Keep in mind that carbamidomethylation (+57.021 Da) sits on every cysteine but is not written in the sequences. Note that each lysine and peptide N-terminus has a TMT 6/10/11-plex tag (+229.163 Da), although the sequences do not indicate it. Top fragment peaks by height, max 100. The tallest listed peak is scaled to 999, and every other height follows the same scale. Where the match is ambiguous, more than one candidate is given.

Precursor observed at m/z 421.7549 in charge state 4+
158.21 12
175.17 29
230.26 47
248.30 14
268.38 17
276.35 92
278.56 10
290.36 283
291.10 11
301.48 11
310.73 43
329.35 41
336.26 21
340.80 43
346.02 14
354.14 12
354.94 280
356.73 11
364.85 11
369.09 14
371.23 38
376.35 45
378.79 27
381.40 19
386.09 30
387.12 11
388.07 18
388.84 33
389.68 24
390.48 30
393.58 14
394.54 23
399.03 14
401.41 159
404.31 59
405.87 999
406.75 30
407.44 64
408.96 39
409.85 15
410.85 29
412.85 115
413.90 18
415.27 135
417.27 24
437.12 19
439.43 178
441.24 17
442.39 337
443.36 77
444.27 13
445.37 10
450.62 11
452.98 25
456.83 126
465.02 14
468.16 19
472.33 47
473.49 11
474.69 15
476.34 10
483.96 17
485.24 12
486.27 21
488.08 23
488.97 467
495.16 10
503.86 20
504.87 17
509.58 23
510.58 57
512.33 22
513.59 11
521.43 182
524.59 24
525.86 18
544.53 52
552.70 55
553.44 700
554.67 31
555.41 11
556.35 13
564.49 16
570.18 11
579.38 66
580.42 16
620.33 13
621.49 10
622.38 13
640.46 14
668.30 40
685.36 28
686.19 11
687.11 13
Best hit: VLHEVTRPM(+15.99)K (0.99)
Modifications: oxidation on M9 | Theoretical neutral mass: 1682.9907 Da | Explained intensity: 44% | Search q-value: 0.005 | Protein: Narbonolide/10-deoxymethynolide synthase PikA1 (PAPYR_8948, A0ABQ8U9J5)
Fragment annotation: 290.36 (b3²⁺), 329.35 (b1), 354.94 (b4²⁺), 376.35 (y1), 415.27 (y8³⁺), 439.43 (y5²⁺), 442.39 (b2), 443.36 (b2 isotope), 488.97 (y6²⁺), 553.44 (y7²⁺), 579.38 (b3), 580.42 (b3 isotope)

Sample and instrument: The sample material stems from Paratrimastix pyriformis. The sample: material: cells; tmt channels: differential centrifugation subcellular fractions (LOPIT). Digestion protease: trypsin. Recorded with CID fragmentation (instrument: Orbitrap Fusion). Fragment m/z values are accurate only to about 0.5.